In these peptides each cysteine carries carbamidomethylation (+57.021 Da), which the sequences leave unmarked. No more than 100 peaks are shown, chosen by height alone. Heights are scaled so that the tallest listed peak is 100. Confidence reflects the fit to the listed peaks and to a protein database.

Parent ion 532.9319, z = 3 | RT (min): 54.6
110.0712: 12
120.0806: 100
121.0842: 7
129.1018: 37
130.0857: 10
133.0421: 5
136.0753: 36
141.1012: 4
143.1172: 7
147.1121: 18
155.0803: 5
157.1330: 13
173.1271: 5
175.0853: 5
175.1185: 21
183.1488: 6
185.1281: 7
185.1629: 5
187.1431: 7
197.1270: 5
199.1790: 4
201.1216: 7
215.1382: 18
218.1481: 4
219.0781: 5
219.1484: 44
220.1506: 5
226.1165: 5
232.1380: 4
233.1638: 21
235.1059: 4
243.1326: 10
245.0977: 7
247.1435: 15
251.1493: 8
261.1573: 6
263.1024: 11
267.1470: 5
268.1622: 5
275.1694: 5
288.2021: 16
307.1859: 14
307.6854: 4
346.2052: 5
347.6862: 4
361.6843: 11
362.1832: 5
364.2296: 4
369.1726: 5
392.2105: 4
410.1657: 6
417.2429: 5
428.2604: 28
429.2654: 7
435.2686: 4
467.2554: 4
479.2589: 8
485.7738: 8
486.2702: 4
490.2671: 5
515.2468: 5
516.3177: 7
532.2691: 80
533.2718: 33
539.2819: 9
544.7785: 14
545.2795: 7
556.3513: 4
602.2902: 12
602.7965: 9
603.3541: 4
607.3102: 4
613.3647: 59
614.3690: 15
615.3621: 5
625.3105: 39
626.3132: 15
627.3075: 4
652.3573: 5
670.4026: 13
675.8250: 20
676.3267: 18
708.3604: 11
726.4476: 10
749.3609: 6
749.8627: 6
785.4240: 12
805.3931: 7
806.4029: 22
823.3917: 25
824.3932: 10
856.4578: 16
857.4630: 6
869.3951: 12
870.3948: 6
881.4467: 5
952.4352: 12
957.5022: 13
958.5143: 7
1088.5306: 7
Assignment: VFFDMTADNKPVGR
Est. probability: 0.99
Mods: none
Chemical formula: C71H109N19O21S
Calculated mass: 1595.7766 Da
Bonds covered: 12 of 13
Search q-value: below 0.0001
From protein: Peptidyl-prolyl cis-trans isomerase (100121594, A0A7M7G6B9)
Protein's organism: Nasonia vitripennis
Order not shown by the fragments: P11-V12
Peaks accounted for:
120.0806,Imm-F
121.0842,Imm-F M+1
175.1185,y1
219.1484,a2
220.1506,a2 M+1
232.1380,y2
247.1435,b2
428.2604,y4
429.2654,y4 M+1
479.2589,y9 2+
544.7785,y10 2+
545.2795,y10 2+ M+1
556.3513,y5
602.2902,y11 2+
602.7965,y11 2+ M+1
670.4026,y6
675.8250,y12 2+
676.3267,y12 2+ M+1
749.3609,y13 2+
749.8627,y13 2+ M+1
785.4240,y7
856.4578,y8
857.4630,y8 M+1
957.5022,y9
Probable co-eluting peptide: IHLM[Oxidation]NPM[Oxidation]IPGLAGAK, charge 3, m/z 532.28; its peaks: y1 147.1121, y2 218.1481, b2 251.1493, y3 275.1694, y4 346.2052, y7 613.3647, b5 625.3105, y8 726.4476, b7 869.3951

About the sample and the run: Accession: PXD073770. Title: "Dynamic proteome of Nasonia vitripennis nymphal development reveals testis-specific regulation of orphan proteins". Taxonomy: Nasonia vitripennis. Digest: trypsin. The instrument in this experiment was Q Exactive HF.